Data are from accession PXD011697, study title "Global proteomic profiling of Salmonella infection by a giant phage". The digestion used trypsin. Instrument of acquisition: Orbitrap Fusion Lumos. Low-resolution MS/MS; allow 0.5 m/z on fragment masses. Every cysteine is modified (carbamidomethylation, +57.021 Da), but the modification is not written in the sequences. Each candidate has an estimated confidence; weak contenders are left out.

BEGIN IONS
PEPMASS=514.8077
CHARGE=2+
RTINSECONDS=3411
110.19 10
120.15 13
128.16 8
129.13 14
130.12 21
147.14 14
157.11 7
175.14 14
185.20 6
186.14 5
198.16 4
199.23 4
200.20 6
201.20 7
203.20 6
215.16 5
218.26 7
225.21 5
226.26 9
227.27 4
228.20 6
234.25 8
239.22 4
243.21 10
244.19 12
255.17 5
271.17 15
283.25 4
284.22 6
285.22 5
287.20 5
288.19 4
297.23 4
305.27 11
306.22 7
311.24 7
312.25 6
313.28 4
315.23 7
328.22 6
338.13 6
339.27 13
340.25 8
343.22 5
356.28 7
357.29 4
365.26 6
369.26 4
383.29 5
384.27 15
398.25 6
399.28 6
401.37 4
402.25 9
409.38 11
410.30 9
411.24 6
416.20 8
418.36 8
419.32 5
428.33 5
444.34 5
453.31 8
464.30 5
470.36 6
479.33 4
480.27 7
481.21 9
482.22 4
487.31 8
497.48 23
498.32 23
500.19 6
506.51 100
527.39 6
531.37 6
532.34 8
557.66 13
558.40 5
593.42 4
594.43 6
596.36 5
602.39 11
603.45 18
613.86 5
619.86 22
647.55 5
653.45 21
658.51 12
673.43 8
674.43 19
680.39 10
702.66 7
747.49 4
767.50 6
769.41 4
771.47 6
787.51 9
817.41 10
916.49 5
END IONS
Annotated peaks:
* 147.14 = y1
* 234.25 = y2
* 305.27 = y3
* 418.36 = y4
* 531.37 = y5
* 602.39 = y6
* 673.43 = y7
* 243.21 = b2
* 356.28 = b3
* 498.32 = b5
* 129.13 = y1-H2O
* 130.12 = y1-NH3
* 287.20 = y3-H2O
* 225.21 = b2-H2O
* 226.26 = b2-NH3
* 338.13 = b3-H2O
* 339.27 = b3-NH3
* 480.27 = b5-H2O
* 481.21 = b5-NH3
* 593.42 = b6-H2O
* 594.43 = b6-NH3
* 215.16 = a2
* 328.22 = a3
* 399.28 = a4
Peptide call: QNLAALIASK - leaning or QNIAALIASK - doubtful
The I/L forms fit the peaks equally well.